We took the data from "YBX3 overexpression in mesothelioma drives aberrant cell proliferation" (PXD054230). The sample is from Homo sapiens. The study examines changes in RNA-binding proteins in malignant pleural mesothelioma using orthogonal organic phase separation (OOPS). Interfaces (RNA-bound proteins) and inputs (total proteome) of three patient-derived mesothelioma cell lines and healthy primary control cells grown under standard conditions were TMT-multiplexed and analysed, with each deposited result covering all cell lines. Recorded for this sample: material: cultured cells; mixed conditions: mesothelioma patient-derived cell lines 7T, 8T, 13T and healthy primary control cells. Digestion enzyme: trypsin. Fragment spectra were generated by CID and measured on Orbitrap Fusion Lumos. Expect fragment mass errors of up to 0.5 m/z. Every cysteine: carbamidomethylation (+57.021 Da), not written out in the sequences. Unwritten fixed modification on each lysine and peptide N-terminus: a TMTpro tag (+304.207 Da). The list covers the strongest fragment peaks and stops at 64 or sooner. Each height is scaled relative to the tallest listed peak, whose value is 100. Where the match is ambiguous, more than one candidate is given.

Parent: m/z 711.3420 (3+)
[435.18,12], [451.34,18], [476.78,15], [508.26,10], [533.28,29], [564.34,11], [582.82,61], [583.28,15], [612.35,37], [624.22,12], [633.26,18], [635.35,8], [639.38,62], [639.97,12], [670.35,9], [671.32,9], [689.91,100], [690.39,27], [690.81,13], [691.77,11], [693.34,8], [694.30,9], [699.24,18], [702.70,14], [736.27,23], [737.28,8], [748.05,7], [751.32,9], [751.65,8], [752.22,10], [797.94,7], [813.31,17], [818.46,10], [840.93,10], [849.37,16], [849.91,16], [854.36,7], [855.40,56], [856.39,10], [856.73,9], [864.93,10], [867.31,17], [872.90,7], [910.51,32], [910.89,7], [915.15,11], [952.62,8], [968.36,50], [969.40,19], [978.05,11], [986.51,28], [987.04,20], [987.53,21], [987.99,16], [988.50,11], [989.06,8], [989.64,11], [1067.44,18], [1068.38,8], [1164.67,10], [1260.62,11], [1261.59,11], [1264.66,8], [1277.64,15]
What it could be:
1. AMGYQPLVTMDDAMER | 99%
Calculated monoisotopic mass: 2131.0073 Da | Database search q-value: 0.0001 | From protein: Sterol-4-alpha-carboxylate 3-dehydrogenase, decarboxylating (NSDHL, Q15738)
Assigned peaks: y3 (435.18), y6 (736.27), y7 (867.31), y8 (968.36), y9 (1067.44), y11 (1277.64), y11(2+) (639.38), y14(2+) (813.31), b3 (564.34), b5 (855.40), b6 (952.62), b8 (1164.67), b8(2+) (582.82), b9(2+) (633.26), b13(2+) (849.91), b14(2+) (915.15), b10-18(2+) (689.91), y6 iso1 (737.28), b5 iso1 (856.39), y8 iso1 (969.40), y9 iso1 (1068.38)